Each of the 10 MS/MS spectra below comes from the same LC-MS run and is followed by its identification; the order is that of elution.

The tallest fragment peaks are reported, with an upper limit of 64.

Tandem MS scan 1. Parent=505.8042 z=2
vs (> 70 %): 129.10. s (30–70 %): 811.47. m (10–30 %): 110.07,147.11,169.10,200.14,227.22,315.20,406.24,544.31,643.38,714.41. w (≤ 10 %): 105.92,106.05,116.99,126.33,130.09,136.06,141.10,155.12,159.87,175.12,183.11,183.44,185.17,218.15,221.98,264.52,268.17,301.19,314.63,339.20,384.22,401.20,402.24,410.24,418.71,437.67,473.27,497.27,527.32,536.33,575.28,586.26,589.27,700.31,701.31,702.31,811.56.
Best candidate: AKPAVAASPAK, probability 0.99
PTMs: none; Elemental formula: C45H79N13O13; Precursor error: +1.8 ppm
Interpreted peaks:
147.11	y1+
218.15	y2+
315.20	y3+
402.24	y4+
473.27	y5+
544.31	y6+
643.38	y7+
714.41	y8+
811.47	y9+
406.24	y9++
200.14	b2+
129.10	y1-H2O+
130.09	y1-NH3+
384.22	y4-H2O+
183.11	b2-NH3+
141.10	internal PA-CO
169.10	internal PA
268.17	internal PAV
339.20	internal PAVA
410.24	internal PAVAA
497.27	internal PAVAAS

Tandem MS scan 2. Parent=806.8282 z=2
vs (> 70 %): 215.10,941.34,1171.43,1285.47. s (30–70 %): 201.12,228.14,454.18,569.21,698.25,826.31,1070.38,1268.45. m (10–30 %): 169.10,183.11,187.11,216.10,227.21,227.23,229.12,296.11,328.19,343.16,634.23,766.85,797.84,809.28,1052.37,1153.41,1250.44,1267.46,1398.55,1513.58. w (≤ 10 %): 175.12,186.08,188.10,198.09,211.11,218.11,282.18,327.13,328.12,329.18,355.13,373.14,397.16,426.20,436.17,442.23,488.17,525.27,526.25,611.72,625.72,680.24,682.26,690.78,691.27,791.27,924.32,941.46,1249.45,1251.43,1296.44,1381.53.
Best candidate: VDINTEDQEDGTC[+45.9877]K, probability 0.90
Interpreted peaks:
296.11	y2+
397.16	y3+
454.18	y4+
569.21	y5+
698.25	y6+
826.31	y7+
941.34	y8+
1070.38	y9+
1171.43	y10+
1285.47	y11+
1398.55	y12+
1513.58	y13+
215.10	b2+
328.19	b3+
442.23	b4+
436.17	y4-H2O+
680.24	y6-H2O+
809.28	y7-NH3+
924.32	y8-NH3+
1052.37	y9-H2O+
1153.41	y10-H2O+
1267.46	y11-H2O+
1268.45	y11-NH3+
634.23	y11-H2O++
1381.53	y12-NH3+
690.78	y12-H2O++
691.27	y12-NH3++
525.27	b5-H2O+
526.25	b5-NH3+
187.11	a2+
188.10	internal NT-CO
198.09	internal NT-H2O
201.12	internal DI-CO
216.10	internal NT
228.14	internal IN
229.12	internal DI
329.18	internal INT
343.16	internal DIN
355.13	internal EDQ-H2O
373.14	internal EDQ
488.17	internal DQED

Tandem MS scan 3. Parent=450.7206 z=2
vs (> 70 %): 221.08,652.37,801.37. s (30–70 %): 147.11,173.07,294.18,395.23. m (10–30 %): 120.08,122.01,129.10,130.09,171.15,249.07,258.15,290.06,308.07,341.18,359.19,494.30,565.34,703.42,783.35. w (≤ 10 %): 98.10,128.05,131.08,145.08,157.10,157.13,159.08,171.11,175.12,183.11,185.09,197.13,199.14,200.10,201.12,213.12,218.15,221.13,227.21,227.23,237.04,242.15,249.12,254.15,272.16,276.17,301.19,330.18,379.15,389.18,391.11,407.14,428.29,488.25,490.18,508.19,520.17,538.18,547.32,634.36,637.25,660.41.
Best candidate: VC[+45.9877]SAVTFK, probability 0.90
Interpreted peaks:
147.11	y1+
294.18	y2+
395.23	y3+
494.30	y4+
565.34	y5+
652.37	y6+
801.37	y7+
249.07	b2+
407.14	b4+
129.10	y1-H2O+
130.09	y1-NH3+
276.17	y2-H2O+
547.32	y5-H2O+
634.36	y6-H2O+
783.35	y7-H2O+
221.08	a2+
379.15	a4+
131.08	internal SA-CO
159.08	internal SA
171.11	internal AV
183.11	internal VT-H2O
201.12	internal VT
221.13	internal TF-CO
237.04	internal C[+45.9877]S
249.12	internal TF
254.15	internal AVT-H2O
258.15	internal SAV
272.16	internal AVT
290.06	internal C[+45.9877]SA-H2O
308.07	internal C[+45.9877]SA
359.19	internal SAVT
120.08	imm. F

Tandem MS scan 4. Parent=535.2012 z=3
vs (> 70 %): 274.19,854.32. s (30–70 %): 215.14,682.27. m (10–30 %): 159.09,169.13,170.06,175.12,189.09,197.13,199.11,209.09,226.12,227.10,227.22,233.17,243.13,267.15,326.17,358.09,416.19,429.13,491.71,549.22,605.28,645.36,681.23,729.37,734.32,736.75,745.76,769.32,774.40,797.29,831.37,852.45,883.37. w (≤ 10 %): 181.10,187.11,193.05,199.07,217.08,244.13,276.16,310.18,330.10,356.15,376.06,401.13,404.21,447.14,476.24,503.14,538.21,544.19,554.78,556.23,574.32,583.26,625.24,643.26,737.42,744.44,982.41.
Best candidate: IEC[+45.9877]DDKGDGSC[+45.9877]DVR, probability 0.90
Interpreted peaks:
175.12	y1+
274.19	y2+
538.21	y4+
625.24	y5+
682.27	y6+
797.29	y7+
854.32	y8+
982.41	y9+
491.71	y9++
549.22	y10++
681.23	y12++
745.76	y13++
243.13	b2+
736.75	y13-H2O++
215.14	a2+
244.13	internal DK

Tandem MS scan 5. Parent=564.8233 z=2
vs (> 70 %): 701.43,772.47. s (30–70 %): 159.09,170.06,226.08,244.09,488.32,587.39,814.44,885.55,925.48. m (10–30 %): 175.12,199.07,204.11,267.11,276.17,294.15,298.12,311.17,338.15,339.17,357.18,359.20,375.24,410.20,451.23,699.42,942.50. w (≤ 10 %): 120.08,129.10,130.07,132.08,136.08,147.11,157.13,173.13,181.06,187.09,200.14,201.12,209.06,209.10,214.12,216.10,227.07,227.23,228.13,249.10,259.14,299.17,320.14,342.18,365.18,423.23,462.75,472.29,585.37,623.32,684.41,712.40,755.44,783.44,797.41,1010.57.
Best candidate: ENLANVLVTR, probability 0.99
PTMs: none; Elemental formula: C48H85N15O16; Precursor error: +1.9 ppm
Interpreted peaks:
175.12	y1+
276.17	y2+
375.24	y3+
488.32	y4+
587.39	y5+
701.43	y6+
772.47	y7+
885.55	y8+
244.09	b2+
357.18	b3+
259.14	y2-NH3+
684.41	y6-NH3+
755.44	y7-NH3+
226.08	b2-H2O+
227.07	b2-NH3+
339.17	b3-H2O+
410.20	b4-H2O+
623.32	b6-H2O+
216.10	a2+
173.13	internal VT-CO
200.14	internal NL-CO
201.12	internal VT
214.12	internal NV
228.13	internal NL
299.17	internal NLA

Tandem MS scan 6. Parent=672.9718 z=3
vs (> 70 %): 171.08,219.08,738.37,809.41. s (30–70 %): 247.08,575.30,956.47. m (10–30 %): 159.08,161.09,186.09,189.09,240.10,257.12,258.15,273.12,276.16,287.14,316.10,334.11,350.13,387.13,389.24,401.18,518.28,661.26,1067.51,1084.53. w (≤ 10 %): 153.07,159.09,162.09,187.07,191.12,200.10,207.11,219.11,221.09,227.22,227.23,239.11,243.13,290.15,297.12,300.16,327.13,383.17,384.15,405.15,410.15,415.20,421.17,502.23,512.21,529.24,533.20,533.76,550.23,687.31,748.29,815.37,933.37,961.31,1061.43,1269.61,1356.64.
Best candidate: DMSAQQSGQQFAYGELEK, probability 0.99
PTMs: none; Elemental formula: C85H129N23O32S; Precursor error: +2.0 ppm
Interpreted peaks:
276.16	y2+
389.24	y3+
518.28	y4+
575.30	y5+
738.37	y6+
809.41	y7+
956.47	y8+
1084.53	y9+
1269.61	y11+
1356.64	y12+
247.08	b2+
334.11	b3+
405.15	b4+
533.20	b5+
661.26	b6+
748.29	b7+
933.37	b9+
1061.43	b10+
258.15	y2-H2O+
1067.51	y9-NH3+
533.76	y9-H2O++
316.10	b3-H2O+
387.13	b4-H2O+
219.08	a2+
159.08	internal SA
186.09	internal GQ
187.07	internal GE
191.12	internal FA-CO
200.10	internal AQ
219.11	internal FA
221.09	internal YG
243.13	internal EL
257.12	internal QQ
273.12	internal QSG
287.14	internal SAQ
300.16	internal GEL
350.13	internal YGE
401.18	internal QQSG
415.20	internal SAQQ
421.17	internal AYGE

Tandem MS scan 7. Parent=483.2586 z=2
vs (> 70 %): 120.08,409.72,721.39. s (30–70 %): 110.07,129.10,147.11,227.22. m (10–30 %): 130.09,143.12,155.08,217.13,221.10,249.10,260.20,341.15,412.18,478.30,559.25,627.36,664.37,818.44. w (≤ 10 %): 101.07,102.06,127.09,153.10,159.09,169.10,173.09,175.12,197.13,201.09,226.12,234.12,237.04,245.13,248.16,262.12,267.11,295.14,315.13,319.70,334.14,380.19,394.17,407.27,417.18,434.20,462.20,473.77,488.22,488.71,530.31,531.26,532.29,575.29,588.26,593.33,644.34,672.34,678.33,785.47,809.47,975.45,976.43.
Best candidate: FPGADAFLK, probability 0.99
PTMs: none; Elemental formula: C47H68N10O12; Precursor error: +0.9 ppm
Interpreted peaks:
147.11	y1+
260.20	y2+
407.27	y3+
478.30	y4+
593.33	y5+
664.37	y6+
721.39	y7+
818.44	y8+
409.72	y8++
245.13	b2+
488.22	b5+
559.25	b6+
129.10	y1-H2O+
130.09	y1-NH3+
217.13	a2+
531.26	a6+
127.09	internal PG-CO
155.08	internal PG
226.12	internal PGA
315.13	internal GADA
334.14	internal DAF
341.15	internal PGAD
412.18	internal PGADA
120.08	imm. F

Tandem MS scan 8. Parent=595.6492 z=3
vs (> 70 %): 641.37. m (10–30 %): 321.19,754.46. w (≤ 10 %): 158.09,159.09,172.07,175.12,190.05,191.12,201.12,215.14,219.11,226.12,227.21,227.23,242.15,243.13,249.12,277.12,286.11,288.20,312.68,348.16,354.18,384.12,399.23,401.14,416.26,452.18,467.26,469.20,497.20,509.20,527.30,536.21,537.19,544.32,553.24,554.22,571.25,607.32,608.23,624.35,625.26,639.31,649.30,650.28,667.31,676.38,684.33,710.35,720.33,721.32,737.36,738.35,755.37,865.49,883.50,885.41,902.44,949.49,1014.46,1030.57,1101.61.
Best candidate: NGNDLGLAFEIPQQLR, probability 0.99
PTMs: none; Elemental formula: C78H125N23O25; Precursor error: +2.3 ppm
Interpreted peaks:
175.12	y1+
288.20	y2+
416.26	y3+
544.32	y4+
641.37	y5+
321.19	y5++
754.46	y6+
883.50	y7+
1030.57	y8+
1101.61	y9+
172.07	b2+
286.11	b3+
401.14	b4+
571.25	b6+
684.33	b7+
755.37	b8+
902.44	b9+
158.09	y1-NH3+
399.23	y3-NH3+
527.30	y4-NH3+
624.35	y5-NH3+
312.68	y5-NH3++
865.49	y7-H2O+
384.12	b4-NH3+
497.20	b5-NH3+
553.24	b6-H2O+
554.22	b6-NH3+
667.31	b7-NH3+
737.36	b8-H2O+
738.35	b8-NH3+
885.41	b9-NH3+
1014.46	b10-NH3+
191.12	internal AF-CO
215.14	internal EI-CO
219.11	internal AF
226.12	internal PQ
242.15	internal QL
243.13	internal EI
249.12	internal FE-CO
277.12	internal FE
348.16	internal AFE
354.18	internal PQQ
467.26	internal IPQQ

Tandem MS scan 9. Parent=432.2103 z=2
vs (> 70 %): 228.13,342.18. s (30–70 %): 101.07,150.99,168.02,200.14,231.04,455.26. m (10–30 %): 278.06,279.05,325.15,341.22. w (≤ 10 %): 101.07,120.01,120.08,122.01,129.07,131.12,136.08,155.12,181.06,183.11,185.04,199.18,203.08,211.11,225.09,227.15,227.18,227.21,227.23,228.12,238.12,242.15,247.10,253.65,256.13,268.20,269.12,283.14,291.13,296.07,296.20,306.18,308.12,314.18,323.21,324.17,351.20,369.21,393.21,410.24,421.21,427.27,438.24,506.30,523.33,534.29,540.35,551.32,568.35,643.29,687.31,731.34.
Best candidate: NLNLLQC[+45.9877], probability 0.90
Interpreted peaks:
168.02	y1+
296.07	y2+
228.13	b2+
342.18	b3+
455.26	b4+
568.35	b5+
278.06	y2-H2O+
279.05	y2-NH3+
211.11	b2-NH3+
324.17	b3-H2O+
325.15	b3-NH3+
438.24	b4-NH3+
551.32	b5-NH3+
200.14	a2+
314.18	a3+
427.27	a4+
540.35	a5+
199.18	internal LL-CO
227.18	internal LL
242.15	internal LQ
341.22	internal LNL
101.07	imm. Q

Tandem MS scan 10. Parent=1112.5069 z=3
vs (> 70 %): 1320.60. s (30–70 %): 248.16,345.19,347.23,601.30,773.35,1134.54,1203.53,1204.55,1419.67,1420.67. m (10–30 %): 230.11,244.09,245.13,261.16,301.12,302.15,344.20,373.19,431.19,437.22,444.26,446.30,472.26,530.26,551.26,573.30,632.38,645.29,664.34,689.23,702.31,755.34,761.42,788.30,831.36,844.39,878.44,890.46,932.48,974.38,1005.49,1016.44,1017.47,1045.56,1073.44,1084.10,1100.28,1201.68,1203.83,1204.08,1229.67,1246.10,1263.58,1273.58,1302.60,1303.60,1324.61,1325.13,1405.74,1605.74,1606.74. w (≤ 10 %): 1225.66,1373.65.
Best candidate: AGPFVEGDPFGEVANENGEVGEEDEEWVVTK, probability 0.99
PTMs: none; Elemental formula: C146H211N35O55; Precursor error: +6.0 ppm
Interpreted peaks:
248.16	y2+
347.23	y3+
446.30	y4+
632.38	y5+
761.42	y6+
890.46	y7+
1005.49	y8+
1134.54	y9+
1263.58	y10+
1320.60	y11+
1419.67	y12+
1605.74	y14+
373.19	b4+
472.26	b5+
601.30	b6+
773.35	b8+
1017.47	b10+
1203.53	b12+
1302.60	b13+
1373.65	b14+
1273.58	y23-NH3++
755.34	b8-H2O+
345.19	a4+
444.26	a5+
573.30	a6+
244.09	internal NE
245.13	internal PF
301.12	internal ENG
302.15	internal GPF
344.20	internal PFV
431.19	internal PFGE
530.26	internal PFVEG
645.29	internal PFVEGD
1204.55	b12+ isotope
1303.60	b13+ isotope
1420.67	y12+ isotope
1606.74	y14+ isotope

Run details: The sample under study is from Danio rerio. The proteins had been digested by trypsin. The fragments were produced by HCD.